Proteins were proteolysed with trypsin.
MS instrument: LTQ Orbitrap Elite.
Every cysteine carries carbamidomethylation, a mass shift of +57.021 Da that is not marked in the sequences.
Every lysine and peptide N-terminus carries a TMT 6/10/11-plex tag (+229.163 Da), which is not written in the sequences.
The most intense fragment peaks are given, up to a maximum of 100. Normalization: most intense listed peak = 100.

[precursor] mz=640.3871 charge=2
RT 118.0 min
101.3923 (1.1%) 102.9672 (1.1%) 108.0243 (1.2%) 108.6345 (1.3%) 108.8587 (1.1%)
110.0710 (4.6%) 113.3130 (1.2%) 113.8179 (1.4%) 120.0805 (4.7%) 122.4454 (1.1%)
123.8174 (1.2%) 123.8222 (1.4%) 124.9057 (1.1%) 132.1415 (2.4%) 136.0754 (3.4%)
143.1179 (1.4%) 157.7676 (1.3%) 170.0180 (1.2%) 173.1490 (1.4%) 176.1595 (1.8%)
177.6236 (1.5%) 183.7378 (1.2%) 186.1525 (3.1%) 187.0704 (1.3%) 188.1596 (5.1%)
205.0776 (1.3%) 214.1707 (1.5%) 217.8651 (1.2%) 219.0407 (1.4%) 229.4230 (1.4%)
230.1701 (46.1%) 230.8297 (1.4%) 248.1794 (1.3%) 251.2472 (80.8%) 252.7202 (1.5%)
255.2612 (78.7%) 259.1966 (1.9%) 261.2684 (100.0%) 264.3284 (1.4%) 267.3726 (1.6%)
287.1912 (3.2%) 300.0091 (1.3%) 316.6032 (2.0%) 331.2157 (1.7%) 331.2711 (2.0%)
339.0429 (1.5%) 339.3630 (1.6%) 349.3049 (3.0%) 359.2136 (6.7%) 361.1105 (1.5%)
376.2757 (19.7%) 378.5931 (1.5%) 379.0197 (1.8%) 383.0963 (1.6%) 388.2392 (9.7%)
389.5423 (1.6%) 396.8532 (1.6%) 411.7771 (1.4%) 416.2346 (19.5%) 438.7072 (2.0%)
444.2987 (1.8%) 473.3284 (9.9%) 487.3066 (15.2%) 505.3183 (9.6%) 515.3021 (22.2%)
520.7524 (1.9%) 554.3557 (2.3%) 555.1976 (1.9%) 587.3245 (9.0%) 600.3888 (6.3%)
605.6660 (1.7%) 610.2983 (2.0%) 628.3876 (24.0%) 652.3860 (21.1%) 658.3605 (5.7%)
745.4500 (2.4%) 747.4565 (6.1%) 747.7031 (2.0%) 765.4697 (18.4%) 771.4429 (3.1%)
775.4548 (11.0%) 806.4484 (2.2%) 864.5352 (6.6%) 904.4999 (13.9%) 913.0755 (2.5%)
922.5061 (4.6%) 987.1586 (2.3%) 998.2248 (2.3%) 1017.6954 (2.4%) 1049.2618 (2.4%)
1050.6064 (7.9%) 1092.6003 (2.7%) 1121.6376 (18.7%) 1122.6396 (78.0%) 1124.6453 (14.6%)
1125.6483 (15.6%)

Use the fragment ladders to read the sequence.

With a charge of 2+, the precursor at m/z 640.3871 amounts to 1278.760 Da as a neutral molecule.

y ions: C-terminus first, starting mass water plus a proton (19.018):
y1 376.2757: +357.2579 = K(+229.16)
y2 505.3183: +129.0426 = E
y3 652.3860: +147.0677 = F
y4 765.4697: +113.0837 = L/I
y5 864.5352: +99.0655 = V
Interval from the last y ion to the full peptide (MH+): 415.23 = maybe W, or A + D, or E + G, after taking off the terminal +229.16; order not shown

b series, N-terminal end first, starting from the mass of a proton (1.007):
b1 287.1912: +286.1839 = G with the terminal +229.16
b2 416.2346: +129.0434 = E
b3 515.3021: +99.0675 = V
b4 628.3876: +113.0855 = L/I
b5 775.4548: +147.0672 = F
b6 904.4999: +129.0451 = E
MH+ - H2O - last b ion: 357.26 = K(+229.16)

The assignment is GEVLFEK, and calculation gives its mass as 1278.759 Da. Note that the steps do not separate L from I.

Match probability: 99%
Matched peaks: 120.0805 (Imm-F) | 230.1701 (tag ion) | 259.1966 (a1) | 287.1912 (b1) | 376.2757 (y1) | 388.2392 (a2) | 416.2346 (b2) | 487.3066 (a3) | 505.3183 (y2) | 515.3021 (b3) | 600.3888 (a4) | 628.3876 (b4) | 652.3860 (y3) | 747.4565 (y4-H2O) | 765.4697 (y4) | 775.4548 (b5) | 864.5352 (y5) | 904.4999 (b6)